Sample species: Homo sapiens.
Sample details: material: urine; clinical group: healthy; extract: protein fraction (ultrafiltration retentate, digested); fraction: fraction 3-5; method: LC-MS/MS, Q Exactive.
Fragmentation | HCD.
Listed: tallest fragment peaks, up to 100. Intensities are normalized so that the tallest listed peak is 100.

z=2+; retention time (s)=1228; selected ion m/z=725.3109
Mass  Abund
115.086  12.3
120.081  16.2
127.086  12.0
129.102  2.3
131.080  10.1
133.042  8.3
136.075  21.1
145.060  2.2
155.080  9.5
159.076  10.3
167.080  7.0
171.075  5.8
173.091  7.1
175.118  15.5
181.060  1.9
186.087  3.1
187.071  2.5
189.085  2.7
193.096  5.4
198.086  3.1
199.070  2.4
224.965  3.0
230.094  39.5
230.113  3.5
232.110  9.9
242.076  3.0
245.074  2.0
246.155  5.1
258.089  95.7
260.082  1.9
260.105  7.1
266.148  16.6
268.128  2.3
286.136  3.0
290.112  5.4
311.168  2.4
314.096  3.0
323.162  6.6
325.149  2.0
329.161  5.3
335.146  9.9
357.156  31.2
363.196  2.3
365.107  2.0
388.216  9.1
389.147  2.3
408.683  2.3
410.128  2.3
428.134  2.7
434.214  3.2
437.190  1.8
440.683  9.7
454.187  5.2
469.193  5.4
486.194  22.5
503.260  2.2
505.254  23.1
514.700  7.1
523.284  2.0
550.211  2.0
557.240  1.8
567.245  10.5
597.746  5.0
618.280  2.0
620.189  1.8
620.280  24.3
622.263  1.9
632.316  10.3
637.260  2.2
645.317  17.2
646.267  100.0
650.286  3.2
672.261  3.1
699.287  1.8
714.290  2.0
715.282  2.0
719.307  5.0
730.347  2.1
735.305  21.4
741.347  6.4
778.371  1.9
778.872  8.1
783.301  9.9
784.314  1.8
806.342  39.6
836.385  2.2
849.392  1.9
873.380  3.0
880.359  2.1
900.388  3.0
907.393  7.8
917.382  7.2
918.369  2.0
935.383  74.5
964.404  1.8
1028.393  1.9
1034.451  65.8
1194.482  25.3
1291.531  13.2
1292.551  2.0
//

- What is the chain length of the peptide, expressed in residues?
  Number of residues: 13.

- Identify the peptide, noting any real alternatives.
  SAPC[Carbamidomethyl]VEADDAVC[Carbamidomethyl]R
Confidence: 99%

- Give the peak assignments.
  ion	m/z
y11^2	646.267
internal PC[Carbamidomethyl]	258.089
y8	935.383
y9	1034.451
y7	806.342
internal PC[Carbamidomethyl]-CO	230.094
internal PC[Carbamidomethyl]V	357.156
y10	1194.482
y5	620.280
y4	505.254
y6	735.305
y1	175.118
y11	1291.531
b2	159.076
a2	131.080
y2	335.146
internal C[Carbamidomethyl]V-CO	232.110
imm. C(cam)	133.042
y8-H2O	917.382
internal C[Carbamidomethyl]V	260.105
y10^2	597.746
y3	434.214
internal PC[Carbamidomethyl]VEAD	672.261
internal DAV	286.136
internal AD	187.071
internal C[Carbamidomethyl]VE	389.147
y11-H2O^2	637.260
internal PC[Carbamidomethyl]VEA	557.240

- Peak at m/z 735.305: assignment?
  The ion observed at m/z 735.305 is y6. It represents the last 6 residues (DDAVCR), charge 1+.

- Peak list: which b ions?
  b2.